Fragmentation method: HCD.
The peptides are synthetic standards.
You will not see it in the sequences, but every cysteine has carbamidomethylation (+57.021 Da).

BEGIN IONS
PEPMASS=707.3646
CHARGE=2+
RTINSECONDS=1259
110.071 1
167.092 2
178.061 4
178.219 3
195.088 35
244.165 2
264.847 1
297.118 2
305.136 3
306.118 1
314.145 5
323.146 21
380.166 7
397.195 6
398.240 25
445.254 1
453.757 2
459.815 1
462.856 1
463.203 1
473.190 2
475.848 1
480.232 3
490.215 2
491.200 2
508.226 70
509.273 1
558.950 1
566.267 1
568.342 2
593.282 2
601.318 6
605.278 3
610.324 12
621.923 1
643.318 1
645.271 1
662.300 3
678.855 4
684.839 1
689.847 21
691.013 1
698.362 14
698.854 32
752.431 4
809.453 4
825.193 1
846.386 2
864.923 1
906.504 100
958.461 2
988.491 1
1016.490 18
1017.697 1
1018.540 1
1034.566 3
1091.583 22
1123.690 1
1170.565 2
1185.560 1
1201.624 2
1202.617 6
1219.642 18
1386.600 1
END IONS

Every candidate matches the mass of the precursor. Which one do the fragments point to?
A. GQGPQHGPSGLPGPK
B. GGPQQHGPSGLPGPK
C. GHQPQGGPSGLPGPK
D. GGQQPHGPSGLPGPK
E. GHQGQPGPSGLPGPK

It is E, GHQGQPGPSGLPGPK.

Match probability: 0.99
Ions assigned: Imm-H at 110.07 | a_2+ at 167.09 | b_2+ at 195.09 | y_2+ at 244.17 | b_3-H2O+ at 305.14 | b_3-NH3+ at 306.12 | int QGQ at 314.15 | b_3+ at 323.15 | b_4+ at 380.17 | y_4+ at 398.24 | y_10++ at 453.76 | a_5+ at 480.23 | b_5-H2O+ at 490.22 | b_5-NH3+ at 491.20 | b_5+ at 508.23 | y_11-NH3++ at 509.27 | y_6+ at 568.34 | y_13-H2O++ at 601.32 | b_6+ at 605.28 | y_13++ at 610.32 | b_7-NH3+ at 645.27 | b_7+ at 662.30 | y_14++ at 678.86 | parent-H2O++ at 698.36 | parent-NH3++ at 698.85 | y_8+ at 752.43 | y_9+ at 809.45 | b_9+ at 846.39 | y_10+ at 906.50 | a_11+ at 988.49 | b_11+ at 1016.49 | y_11+ at 1034.57 | y_12+ at 1091.58 | b_13+ at 1170.57 | y_13-H2O+ at 1201.62 | y_13-NH3+ at 1202.62 | y_13+ at 1219.64